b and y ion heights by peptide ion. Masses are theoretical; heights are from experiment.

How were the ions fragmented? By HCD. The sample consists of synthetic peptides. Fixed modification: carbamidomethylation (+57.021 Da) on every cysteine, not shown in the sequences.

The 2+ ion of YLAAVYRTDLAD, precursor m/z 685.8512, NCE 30
m_z:134.045 | relInt:7.0 | annotation:y1
m_z:205.082 | relInt:15.0 | annotation:y2
m_z:277.155 | relInt:62.0 | annotation:b2
m_z:318.166 | relInt:1.0 | annotation:y3
m_z:348.192 | relInt:33.0 | annotation:b3
m_z:419.229 | relInt:12.0 | annotation:b4
m_z:518.297 | relInt:3.0 | annotation:b5
m_z:527.272 | relInt:3.0 | annotation:b9^2
m_z:583.814 | relInt:1.0 | annotation:b10^2
m_z:690.342 | relInt:8.0 | annotation:y6
m_z:837.462 | relInt:3.0 | annotation:b7
m_z:853.405 | relInt:46.0 | annotation:y7
m_z:952.473 | relInt:34.0 | annotation:y8
m_z:1023.511 | relInt:42.0 | annotation:y9
m_z:1053.536 | relInt:16.0 | annotation:b9
m_z:1094.548 | relInt:100.0 | annotation:y10
m_z:1166.620 | relInt:8.0 | annotation:b10
m_z:1207.632 | relInt:6.0 | annotation:y11
m_z:1237.658 | relInt:1.0 | annotation:b11

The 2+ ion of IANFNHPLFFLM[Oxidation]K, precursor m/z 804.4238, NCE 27
m_z:147.113 | relInt:22.0 | annotation:y1
m_z:185.128 | relInt:13.0 | annotation:b2
m_z:294.148 | relInt:62.0 | annotation:y2
m_z:299.171 | relInt:30.0 | annotation:b3
m_z:407.232 | relInt:26.0 | annotation:y3
m_z:446.240 | relInt:10.0 | annotation:b4
m_z:524.786 | relInt:5.0 | annotation:y8^2
m_z:527.777 | relInt:4.0 | annotation:b9^2
m_z:554.301 | relInt:25.0 | annotation:y4
m_z:560.283 | relInt:11.0 | annotation:b5
m_z:581.807 | relInt:8.0 | annotation:y9^2
m_z:601.311 | relInt:14.0 | annotation:b10^2
m_z:655.342 | relInt:13.0 | annotation:y10^2
m_z:657.853 | relInt:7.0 | annotation:b11^2
m_z:697.342 | relInt:78.0 | annotation:b6
m_z:701.369 | relInt:19.0 | annotation:y5
m_z:712.363 | relInt:56.0 | annotation:y11^2
m_z:731.371 | relInt:7.0 | annotation:b12^2
m_z:747.882 | relInt:48.0 | annotation:y12^2
m_z:794.394 | relInt:6.0 | annotation:b7
m_z:814.453 | relInt:4.0 | annotation:y6
m_z:907.478 | relInt:21.0 | annotation:b8
m_z:911.506 | relInt:100.0 | annotation:y7
m_z:1048.565 | relInt:29.0 | annotation:y8
m_z:1054.547 | relInt:33.0 | annotation:b9
m_z:1162.608 | relInt:26.0 | annotation:y9
m_z:1201.615 | relInt:48.0 | annotation:b10
m_z:1309.676 | relInt:11.0 | annotation:y10
m_z:1314.699 | relInt:48.0 | annotation:b11
m_z:1423.719 | relInt:7.0 | annotation:y11
m_z:1461.735 | relInt:14.0 | annotation:b12

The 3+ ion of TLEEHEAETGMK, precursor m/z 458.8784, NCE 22
m_z:147.113 | relInt:2.0 | annotation:y1
m_z:215.139 | relInt:16.0 | annotation:b2
m_z:335.175 | relInt:1.0 | annotation:y3
m_z:436.222 | relInt:3.0 | annotation:y4
m_z:451.705 | relInt:10.0 | annotation:y8^2
m_z:516.227 | relInt:8.0 | annotation:y9^2
m_z:565.265 | relInt:1.0 | annotation:y5
m_z:580.748 | relInt:100.0 | annotation:y10^2
m_z:636.302 | relInt:4.0 | annotation:y6
m_z:637.290 | relInt:34.0 | annotation:y11^2
m_z:765.345 | relInt:4.0 | annotation:y7
m_z:902.404 | relInt:1.0 | annotation:y8

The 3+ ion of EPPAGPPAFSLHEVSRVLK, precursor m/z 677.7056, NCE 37
m_z:147.113 | relInt:25.0 | annotation:y1
m_z:227.103 | relInt:14.0 | annotation:b2
m_z:260.197 | relInt:12.0 | annotation:y2
m_z:484.288 | relInt:15.0 | annotation:y8^2
m_z:540.830 | relInt:4.0 | annotation:y9^2
m_z:584.346 | relInt:9.0 | annotation:y10^2
m_z:602.398 | relInt:10.0 | annotation:y5
m_z:657.880 | relInt:9.0 | annotation:y11^2
m_z:693.399 | relInt:8.0 | annotation:y12^2
m_z:701.467 | relInt:24.0 | annotation:y6
m_z:741.925 | relInt:42.0 | annotation:y13^2
m_z:790.451 | relInt:100.0 | annotation:y14^2
m_z:818.962 | relInt:47.0 | annotation:y15^2
m_z:830.509 | relInt:46.0 | annotation:y7
m_z:854.481 | relInt:31.0 | annotation:y16^2
m_z:903.007 | relInt:25.0 | annotation:y17^2
m_z:967.568 | relInt:54.0 | annotation:y8
m_z:1080.652 | relInt:20.0 | annotation:y9
m_z:1167.684 | relInt:37.0 | annotation:y10
m_z:1314.753 | relInt:28.0 | annotation:y11
m_z:1385.790 | relInt:21.0 | annotation:y12
m_z:1482.843 | relInt:56.0 | annotation:y13

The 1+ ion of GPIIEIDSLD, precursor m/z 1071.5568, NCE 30
m_z:155.081 | relInt:34.0 | annotation:b2
m_z:247.129 | relInt:4.0 | annotation:y2
m_z:268.166 | relInt:100.0 | annotation:b3
m_z:381.250 | relInt:39.0 | annotation:b4
m_z:449.188 | relInt:4.0 | annotation:y4
m_z:510.292 | relInt:75.0 | annotation:b5
m_z:562.272 | relInt:5.0 | annotation:y5
m_z:623.376 | relInt:29.0 | annotation:b6
m_z:738.403 | relInt:12.0 | annotation:b7
m_z:825.435 | relInt:15.0 | annotation:b8
m_z:938.519 | relInt:6.0 | annotation:b9

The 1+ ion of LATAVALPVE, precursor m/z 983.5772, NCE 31
m_z:185.128 | relInt:6.0 | annotation:b2
m_z:247.129 | relInt:7.0 | annotation:y2
m_z:286.176 | relInt:10.0 | annotation:b3
m_z:344.182 | relInt:79.0 | annotation:y3
m_z:357.213 | relInt:28.0 | annotation:b4
m_z:456.282 | relInt:55.0 | annotation:b5
m_z:457.266 | relInt:35.0 | annotation:y4
m_z:527.319 | relInt:100.0 | annotation:b6
m_z:640.403 | relInt:18.0 | annotation:b7

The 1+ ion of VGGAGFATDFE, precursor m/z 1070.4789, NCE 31
m_z:148.060 | relInt:7.0 | annotation:y1
m_z:214.119 | relInt:31.0 | annotation:b3
m_z:285.156 | relInt:26.0 | annotation:b4
m_z:295.129 | relInt:91.0 | annotation:y2
m_z:342.177 | relInt:56.0 | annotation:b5
m_z:410.156 | relInt:17.0 | annotation:y3
m_z:489.246 | relInt:100.0 | annotation:b6
m_z:511.203 | relInt:31.0 | annotation:y4
m_z:560.283 | relInt:49.0 | annotation:b7
m_z:582.241 | relInt:36.0 | annotation:y5
m_z:661.330 | relInt:17.0 | annotation:b8
m_z:776.357 | relInt:63.0 | annotation:b9
m_z:923.426 | relInt:12.0 | annotation:b10

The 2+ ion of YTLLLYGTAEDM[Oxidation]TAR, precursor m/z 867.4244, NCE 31
m_z:175.119 | relInt:10.0 | annotation:y1
m_z:246.156 | relInt:5.0 | annotation:y2
m_z:265.118 | relInt:26.2 | annotation:b2
m_z:347.204 | relInt:5.0 | annotation:y3
m_z:378.202 | relInt:47.5 | annotation:b3
m_z:491.286 | relInt:41.3 | annotation:b4
m_z:494.239 | relInt:17.5 | annotation:y4
m_z:565.743 | relInt:3.8 | annotation:y10^2
m_z:604.370 | relInt:10.0 | annotation:b5
m_z:609.266 | relInt:8.8 | annotation:y5
m_z:738.309 | relInt:13.7 | annotation:y6
m_z:809.346 | relInt:21.3 | annotation:y7
m_z:910.393 | relInt:20.0 | annotation:y8
m_z:967.415 | relInt:100.0 | annotation:y9
m_z:1130.478 | relInt:100.0 | annotation:y10
m_z:1243.562 | relInt:46.2 | annotation:y11
m_z:1356.646 | relInt:11.2 | annotation:y12
m_z:1469.730 | relInt:2.5 | annotation:y13

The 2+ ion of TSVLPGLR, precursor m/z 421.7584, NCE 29
m_z:175.119 | relInt:12.0 | annotation:y1
m_z:189.087 | relInt:19.0 | annotation:b2
m_z:221.642 | relInt:10.0 | annotation:y4^2
m_z:278.184 | relInt:2.0 | annotation:y5^2
m_z:288.155 | relInt:14.0 | annotation:b3
m_z:288.203 | relInt:4.0 | annotation:y2
m_z:345.224 | relInt:3.0 | annotation:y3
m_z:401.239 | relInt:1.0 | annotation:b4
m_z:442.277 | relInt:100.0 | annotation:y4
m_z:555.361 | relInt:43.0 | annotation:y5
m_z:654.430 | relInt:41.0 | annotation:y6
m_z:741.462 | relInt:9.0 | annotation:y7